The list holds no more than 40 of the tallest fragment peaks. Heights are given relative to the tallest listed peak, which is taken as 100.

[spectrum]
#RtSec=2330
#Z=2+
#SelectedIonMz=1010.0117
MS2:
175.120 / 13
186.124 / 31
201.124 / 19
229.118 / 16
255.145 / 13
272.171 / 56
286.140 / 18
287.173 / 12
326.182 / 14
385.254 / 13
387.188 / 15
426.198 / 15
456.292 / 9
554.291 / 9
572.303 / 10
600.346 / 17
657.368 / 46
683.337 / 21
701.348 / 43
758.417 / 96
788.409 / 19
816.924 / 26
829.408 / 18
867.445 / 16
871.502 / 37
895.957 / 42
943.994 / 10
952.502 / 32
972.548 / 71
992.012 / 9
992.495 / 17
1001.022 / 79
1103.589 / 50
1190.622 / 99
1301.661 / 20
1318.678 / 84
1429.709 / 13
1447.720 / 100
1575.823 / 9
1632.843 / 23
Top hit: DLGTGKEQSMTITGGSALPR, probability 0.99
Modifications: none
Mass error: -0.7 ppm
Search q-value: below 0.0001
From protein: Chaperone protein DnaK (dnaK, Q0RBC4)
Taxon: Frankia alni
Neutral mass: 2018.009 Da
Marked peaks:
175.120	y1
186.124	internal GK
201.124	a2
229.118	b2
255.145	y2-NH3
272.171	y2
286.140	b3
287.173	internal TGK
385.254	y3
387.188	b4
426.198	b5-H2O
456.292	y4
554.291	b6-H2O
572.303	b6
600.346	y6
657.368	y7
683.337	b7-H2O
701.348	b7
758.417	y8
788.409	y15²⁺
816.924	y16²⁺
829.408	b8
867.445	y17²⁺
871.502	y9
895.957	y18²⁺
943.994	y19-NH3²⁺
952.502	y19²⁺
972.548	y10
1103.589	y11
1190.622	y12
1301.661	y13-NH3
1318.678	y13
1429.709	y14-H2O
1447.720	y14
1575.823	y15
1632.843	y16

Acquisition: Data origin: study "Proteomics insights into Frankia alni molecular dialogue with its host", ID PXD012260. The biological material was derived from Frankia alni ACN14a. Proteins briefly run into SDS-PAGE, excised as a single band, trypsin-digested; peptides analysed by nanoLC-MS/MS on a Q Exactive HF. Sample conditions: strain: ACN14a. Proteolytic enzyme: trypsin.